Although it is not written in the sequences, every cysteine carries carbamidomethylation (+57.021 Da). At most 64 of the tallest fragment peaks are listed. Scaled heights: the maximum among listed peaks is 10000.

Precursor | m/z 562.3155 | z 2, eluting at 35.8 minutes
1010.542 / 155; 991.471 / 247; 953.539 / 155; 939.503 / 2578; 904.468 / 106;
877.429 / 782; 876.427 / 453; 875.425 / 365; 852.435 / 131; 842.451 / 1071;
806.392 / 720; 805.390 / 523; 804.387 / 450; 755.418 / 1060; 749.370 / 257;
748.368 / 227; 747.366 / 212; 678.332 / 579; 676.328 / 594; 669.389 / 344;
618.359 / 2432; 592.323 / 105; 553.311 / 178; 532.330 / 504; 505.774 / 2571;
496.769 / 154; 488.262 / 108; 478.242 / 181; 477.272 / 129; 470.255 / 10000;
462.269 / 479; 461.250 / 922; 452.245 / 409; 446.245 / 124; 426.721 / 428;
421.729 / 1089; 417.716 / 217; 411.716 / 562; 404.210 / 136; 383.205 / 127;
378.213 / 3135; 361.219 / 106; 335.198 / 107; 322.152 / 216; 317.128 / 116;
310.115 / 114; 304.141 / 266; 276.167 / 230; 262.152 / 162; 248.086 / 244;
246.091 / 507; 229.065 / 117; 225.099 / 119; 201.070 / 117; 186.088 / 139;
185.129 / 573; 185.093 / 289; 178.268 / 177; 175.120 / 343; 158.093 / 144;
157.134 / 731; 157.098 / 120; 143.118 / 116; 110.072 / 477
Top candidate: IAPSHGVTVSR
Assignment confidence: 0.99
Monoisotopic mass: 1122.6146 Da
Bonds covered: 9 of 10
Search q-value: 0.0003
Source protein: aldehyde dehydrogenase (NAD(+)) (RHE_CH01722, Q2K9G9)
Stretches of unproven order: G6-V7
Fragment annotation: H immonium (110.072) | int GV (157.098) | a2 (157.134) | y1-NH3 (158.093) | y1 (175.120) | int PS (185.093) | b2 (185.129) | int SH (225.099) | y2 (262.152) | int PSH-H2O (304.141) | int PSH (322.152) | y3 (361.219) | y7 2+ (378.213) | y8 2+ (421.729) | y9-H2O 2+ (461.250) | y4 (462.269) | y9 2+ (470.255) | int PSHGV (478.242) | b5-H2O (488.262) | y10-H2O 2+ (496.769) | y10 2+ (505.774) | precursor-H2O 2+ (553.311) | y6 (618.359) | y7 (755.418) | y8 (842.451) | y9 (939.503) | y10 (1010.542)

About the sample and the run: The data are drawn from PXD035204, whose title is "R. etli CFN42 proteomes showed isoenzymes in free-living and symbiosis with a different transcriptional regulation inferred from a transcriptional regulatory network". The biological source of the sample is Rhizobium etli CFN 42. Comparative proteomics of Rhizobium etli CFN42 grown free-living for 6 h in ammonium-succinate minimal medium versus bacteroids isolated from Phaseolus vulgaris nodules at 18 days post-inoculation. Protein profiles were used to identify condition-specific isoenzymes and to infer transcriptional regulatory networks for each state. Experimental condition: strain: CFN42; material: free-living cells; setting: free-living culture; time: 6 h growth; medium: minimal medium with ammonium chloride and succinate. Protease used: trypsin. Acquisition: HCD on LTQ.